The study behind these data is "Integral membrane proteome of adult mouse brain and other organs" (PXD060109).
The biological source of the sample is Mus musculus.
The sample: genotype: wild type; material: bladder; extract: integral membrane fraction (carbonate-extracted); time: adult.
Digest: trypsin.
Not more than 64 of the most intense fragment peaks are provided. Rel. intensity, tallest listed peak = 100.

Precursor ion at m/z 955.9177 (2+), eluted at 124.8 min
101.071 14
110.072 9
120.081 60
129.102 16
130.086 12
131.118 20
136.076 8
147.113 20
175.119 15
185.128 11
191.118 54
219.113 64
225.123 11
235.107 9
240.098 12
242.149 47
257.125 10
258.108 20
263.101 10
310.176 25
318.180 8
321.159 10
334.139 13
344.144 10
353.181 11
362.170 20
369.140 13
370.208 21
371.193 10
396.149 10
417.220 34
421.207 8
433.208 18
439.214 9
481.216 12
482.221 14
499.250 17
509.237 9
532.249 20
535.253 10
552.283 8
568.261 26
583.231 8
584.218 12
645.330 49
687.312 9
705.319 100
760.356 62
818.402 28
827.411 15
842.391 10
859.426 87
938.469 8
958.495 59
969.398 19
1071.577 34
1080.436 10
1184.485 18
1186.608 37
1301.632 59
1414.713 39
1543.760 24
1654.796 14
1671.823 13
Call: AFVDFFSQC[Trioxidation]LHEEYK (highly likely)
Formula: C87H119N19O28S
Calculated monoisotopic mass: 1909.8193 Da
Explained intensity: 39%
Bond coverage: 11 of 14
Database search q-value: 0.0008
From protein: Very-long-chain 3-oxoacyl-CoA reductase (Hsd17b12, O70503)
Measured neutral mass: 1909.821 Da
Residues whose order the peaks leave open: A1-F2, S7-Q8
Ions assigned: 101.071 [imm(Q)]; 110.072 [imm(H)]; 120.081 [imm(F)]; 129.102 [y1-18]; 130.086 [y1-17]; 136.076 [imm(Y)]; 147.113 [y1]; 191.118 [a2]; 219.113 [b2]; 310.176 [y2]; 318.180 [b3]; 362.170 [int(FVD)]; 396.149 [int(HEE)]; 421.207 [y3-18]; 433.208 [b4]; 439.214 [y3]; 509.237 [int(FVDF)]; 568.261 [y4]; 687.312 [y5-18]; 705.319 [y5]; 818.402 [y6]; 969.398 [y7]; 1080.436 [y8-17]; 1184.485 [y9]